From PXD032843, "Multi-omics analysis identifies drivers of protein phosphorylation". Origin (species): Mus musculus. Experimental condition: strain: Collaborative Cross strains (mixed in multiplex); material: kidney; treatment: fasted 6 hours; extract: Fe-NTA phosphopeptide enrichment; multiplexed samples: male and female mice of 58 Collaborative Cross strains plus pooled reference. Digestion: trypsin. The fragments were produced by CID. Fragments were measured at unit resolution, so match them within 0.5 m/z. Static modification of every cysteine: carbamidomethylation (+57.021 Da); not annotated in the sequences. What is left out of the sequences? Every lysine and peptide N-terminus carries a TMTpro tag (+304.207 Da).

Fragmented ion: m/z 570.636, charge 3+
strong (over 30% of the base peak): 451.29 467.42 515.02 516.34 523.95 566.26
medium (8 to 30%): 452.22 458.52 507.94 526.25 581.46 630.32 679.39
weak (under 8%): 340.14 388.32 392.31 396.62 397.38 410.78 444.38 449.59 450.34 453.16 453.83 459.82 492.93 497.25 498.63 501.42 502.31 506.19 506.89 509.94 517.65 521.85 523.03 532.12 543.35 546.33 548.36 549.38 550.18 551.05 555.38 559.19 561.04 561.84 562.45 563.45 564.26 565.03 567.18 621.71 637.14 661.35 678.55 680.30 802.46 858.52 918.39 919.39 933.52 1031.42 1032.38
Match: SS[+79.9663]STGNLLDK
Confidence in the match: tentative
Could also be: SSS[+79.9663]TGNLLDK, speculative; SSST[+79.9663]GNLLDK, speculative; S[+79.9663]SSTGNLLDK, speculative
The site of the modification is ambiguous.
Protein: BAR/IMD domain-containing adapter protein 2 (Baiap2, Q8BKX1)
Labelled peaks (first sequence):
  340.14 y3^2
  392.31 b1
  410.78 b6-98^2
  451.29 y1
  452.22 y1 13C
  459.82 b6^2
  467.42 b7-98^2
  516.34 b7^2
  523.95 b8-98^2 or y7-18^2
  559.19 b2
  566.26 y2
  567.18 y2 13C
  581.46 b9-98^2
  630.32 b9^2
  679.39 y3
  680.30 y3 13C
  918.39 b6
  919.39 b6 13C
  933.52 b7-98
  1031.42 b7
  1032.38 b7 13C